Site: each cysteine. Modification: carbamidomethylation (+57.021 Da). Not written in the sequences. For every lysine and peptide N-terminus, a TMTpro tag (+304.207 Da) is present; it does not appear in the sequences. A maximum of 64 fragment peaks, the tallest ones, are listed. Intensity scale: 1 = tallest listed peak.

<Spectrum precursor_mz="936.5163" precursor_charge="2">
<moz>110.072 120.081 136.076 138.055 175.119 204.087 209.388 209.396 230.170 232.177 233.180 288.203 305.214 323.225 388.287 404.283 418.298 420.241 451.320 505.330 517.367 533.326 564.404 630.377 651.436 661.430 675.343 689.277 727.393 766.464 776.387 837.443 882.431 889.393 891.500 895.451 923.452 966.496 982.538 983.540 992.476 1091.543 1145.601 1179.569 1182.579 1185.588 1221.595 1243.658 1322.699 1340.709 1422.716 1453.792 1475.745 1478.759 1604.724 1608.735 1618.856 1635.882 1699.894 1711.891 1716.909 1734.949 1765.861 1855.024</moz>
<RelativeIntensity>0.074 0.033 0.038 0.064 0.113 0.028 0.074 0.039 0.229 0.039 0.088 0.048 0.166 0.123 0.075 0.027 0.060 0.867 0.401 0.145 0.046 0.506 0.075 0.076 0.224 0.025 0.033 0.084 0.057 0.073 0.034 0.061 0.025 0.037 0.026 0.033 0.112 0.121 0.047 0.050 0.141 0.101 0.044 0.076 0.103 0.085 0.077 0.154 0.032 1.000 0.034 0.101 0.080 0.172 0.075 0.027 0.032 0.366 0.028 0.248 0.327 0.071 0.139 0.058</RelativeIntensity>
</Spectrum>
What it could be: {"DIPPYSEDSLK": 0.99}
PTMs: only the fixed ones; Calculated monoisotopic mass: 1871.0173 Da; Error: +0.4 ppm; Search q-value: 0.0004; Taxon: Python bivittatus; Precursor neutral mass: 1871.018 Da; Residues whose order the peaks leave open: S6-E7
What each peak is: 136.076 is imm. Y, 305.214 is tag ion, 420.241 is b1, 451.320 is y1, 505.330 is a2, 533.326 is b2, 564.404 is y2, 630.377 is b3, 651.436 is y3, 689.277 is int PPYSED, 766.464 is y4, 982.538 is y6, 983.540 is y6 13C, 1145.601 is y7, 1221.595 is b8

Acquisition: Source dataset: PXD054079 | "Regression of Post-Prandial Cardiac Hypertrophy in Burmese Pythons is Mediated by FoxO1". The origin of the sample is Python bivittatus. The sample: material: heart ventricle tissue; mixed: pooled feeding timepoints (TMT multiplex). Digest: trypsin. Tandem mass spectra were obtained on Q Exactive HF-X. Fragment m/z values are singly charged equivalents where a charge could be assigned, and as recorded otherwise.